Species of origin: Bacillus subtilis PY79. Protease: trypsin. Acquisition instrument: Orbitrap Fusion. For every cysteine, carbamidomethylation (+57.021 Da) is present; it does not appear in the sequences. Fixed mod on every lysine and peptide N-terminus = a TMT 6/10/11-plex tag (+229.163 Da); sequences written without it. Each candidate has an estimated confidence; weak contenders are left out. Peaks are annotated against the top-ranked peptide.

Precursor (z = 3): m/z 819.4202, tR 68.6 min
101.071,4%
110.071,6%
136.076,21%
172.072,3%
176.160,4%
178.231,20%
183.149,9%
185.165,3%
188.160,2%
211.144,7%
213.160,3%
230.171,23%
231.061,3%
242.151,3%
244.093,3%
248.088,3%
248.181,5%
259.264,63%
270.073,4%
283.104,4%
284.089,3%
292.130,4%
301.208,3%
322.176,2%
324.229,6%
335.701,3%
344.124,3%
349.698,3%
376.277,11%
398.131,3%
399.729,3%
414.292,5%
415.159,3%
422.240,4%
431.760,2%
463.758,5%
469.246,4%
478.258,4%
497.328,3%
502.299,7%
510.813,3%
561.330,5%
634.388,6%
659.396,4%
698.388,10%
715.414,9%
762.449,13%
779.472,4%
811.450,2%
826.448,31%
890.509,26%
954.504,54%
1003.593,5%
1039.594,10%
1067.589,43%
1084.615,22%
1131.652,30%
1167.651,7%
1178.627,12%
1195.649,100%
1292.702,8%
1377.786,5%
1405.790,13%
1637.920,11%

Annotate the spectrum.
y(2) at 248.088; b(1) at 301.208; b(2) at 414.292; b(3) at 561.330; b(4) at 698.388; b(4)++ at 349.698; b(5) at 826.448; b(6) at 954.504; b(7) at 1067.589; b(8) at 1195.649; b(9) at 1292.702; b(10) at 1405.790; y(2)-NH3 at 231.061; y(4)-H2O at 415.159; b(3)-CH4SO at 497.328; b(4)-CH4SO at 634.388; b(5)-CH4SO at 762.449; b(6)-CH4SO at 890.509; b(6)-NH3++ at 469.246; b(7)-CH4SO at 1003.593; b(8)-CH4SO at 1131.652; b(8)-NH3 at 1178.627; a(7) at 1039.594; a(8) at 1167.651; a(10) at 1377.786; int(GN) at 172.072; int(PI-CO) at 183.149; int(LV-CO) at 185.165; int(PI) at 211.144; int(LV) at 213.160; int(QL) at 242.151; int(EN) at 244.093; int(YQ) at 292.130; int(PIL) at 324.229; imm(Q) at 101.071; imm(H) at 110.071; imm(Y) at 136.076; cleaved tag at 230.171

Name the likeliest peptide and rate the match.
ALM[Oxidation]HQQLQPILVENYQGND, 0.99